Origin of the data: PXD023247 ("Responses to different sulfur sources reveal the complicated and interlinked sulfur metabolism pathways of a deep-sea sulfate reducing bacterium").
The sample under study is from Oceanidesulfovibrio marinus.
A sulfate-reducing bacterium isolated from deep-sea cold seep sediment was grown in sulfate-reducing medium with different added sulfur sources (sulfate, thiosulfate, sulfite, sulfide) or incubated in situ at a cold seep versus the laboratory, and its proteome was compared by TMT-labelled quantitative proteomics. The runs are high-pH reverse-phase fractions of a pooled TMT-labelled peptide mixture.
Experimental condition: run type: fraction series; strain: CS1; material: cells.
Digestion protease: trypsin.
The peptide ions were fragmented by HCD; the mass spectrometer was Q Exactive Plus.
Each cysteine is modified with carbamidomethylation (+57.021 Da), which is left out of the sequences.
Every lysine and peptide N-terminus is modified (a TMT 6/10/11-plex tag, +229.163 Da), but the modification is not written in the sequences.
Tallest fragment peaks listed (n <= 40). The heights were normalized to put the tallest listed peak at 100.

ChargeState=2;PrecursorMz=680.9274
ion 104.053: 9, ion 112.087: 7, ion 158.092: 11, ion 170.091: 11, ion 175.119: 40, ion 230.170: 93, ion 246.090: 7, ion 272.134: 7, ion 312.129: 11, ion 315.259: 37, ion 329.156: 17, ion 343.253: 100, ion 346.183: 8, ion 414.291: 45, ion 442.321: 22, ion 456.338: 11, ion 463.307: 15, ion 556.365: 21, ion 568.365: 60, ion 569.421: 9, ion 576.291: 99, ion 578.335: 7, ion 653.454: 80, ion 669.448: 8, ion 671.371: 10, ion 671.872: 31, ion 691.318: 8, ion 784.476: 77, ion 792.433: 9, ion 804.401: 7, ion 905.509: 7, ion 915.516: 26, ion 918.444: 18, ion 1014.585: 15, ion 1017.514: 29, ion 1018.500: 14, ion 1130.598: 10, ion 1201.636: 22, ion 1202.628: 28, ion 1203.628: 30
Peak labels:
y2 463.31
y3 578.34
y5 792.43
y6 905.51
b1 343.25
b2 456.34
b3 569.42
a1 315.26
intact tag 230.17
Hits: {"ILIVDDSK": "probable, 95%"}
Modified residues: only the fixed ones | Formula: C56[13C]8H111N11[15N]2O18 | Mass error: +1.7 ppm | Share of listed intensity explained: 27% | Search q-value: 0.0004 | Protein: Response regulator (DQK91_12890, A0A6P1ZEL6) | Organism: Oceanidesulfovibrio marinus | Observed mass: 1359.840 Da | Peptide ends: one end was not made by the enzyme | Order taken from the database: V4-D5, S7-K8